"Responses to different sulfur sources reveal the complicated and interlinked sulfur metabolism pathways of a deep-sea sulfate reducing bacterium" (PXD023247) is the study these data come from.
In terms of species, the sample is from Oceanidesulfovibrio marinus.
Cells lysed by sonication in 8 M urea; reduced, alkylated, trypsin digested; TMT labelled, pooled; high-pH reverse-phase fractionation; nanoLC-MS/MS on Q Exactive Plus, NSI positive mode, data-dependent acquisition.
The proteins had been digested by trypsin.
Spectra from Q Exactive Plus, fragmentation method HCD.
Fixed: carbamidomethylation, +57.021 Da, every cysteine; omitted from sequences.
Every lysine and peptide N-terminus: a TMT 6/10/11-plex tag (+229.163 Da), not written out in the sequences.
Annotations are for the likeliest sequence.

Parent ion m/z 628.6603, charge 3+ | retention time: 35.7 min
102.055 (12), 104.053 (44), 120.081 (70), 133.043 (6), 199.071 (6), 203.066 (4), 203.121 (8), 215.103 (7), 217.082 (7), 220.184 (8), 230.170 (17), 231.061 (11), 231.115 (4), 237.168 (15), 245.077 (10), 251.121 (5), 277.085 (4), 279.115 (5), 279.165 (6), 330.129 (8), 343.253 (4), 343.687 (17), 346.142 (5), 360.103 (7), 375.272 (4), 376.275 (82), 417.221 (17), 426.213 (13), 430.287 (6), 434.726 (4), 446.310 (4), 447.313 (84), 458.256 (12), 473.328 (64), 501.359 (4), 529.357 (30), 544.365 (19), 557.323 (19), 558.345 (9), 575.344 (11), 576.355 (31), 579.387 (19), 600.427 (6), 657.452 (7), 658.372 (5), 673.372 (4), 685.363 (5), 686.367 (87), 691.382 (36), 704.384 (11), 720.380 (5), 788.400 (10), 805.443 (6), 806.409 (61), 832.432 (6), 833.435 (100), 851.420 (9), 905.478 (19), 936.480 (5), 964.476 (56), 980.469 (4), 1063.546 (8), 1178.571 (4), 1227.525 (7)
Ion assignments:
y1: 376.28
y2: 473.33
y2++: 237.17
y3: 544.37
y4: 657.45
b3: 575.34
b4: 704.38
b5: 851.42
b8: 1227.53
Imm-E: 102.06
Imm-M: 104.05
Imm-C(cam): 133.04
whole tag: 230.17
Best hit: TMLEM[Oxidation]CSEIAPK
Posterior probability: 95%
Also possible: none found
Error: -0.9 ppm
Share of listed intensity explained: 26%
Cleavages seen: 7 of 11
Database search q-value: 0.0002
Order not shown by the fragments: T1-L3, C6-E8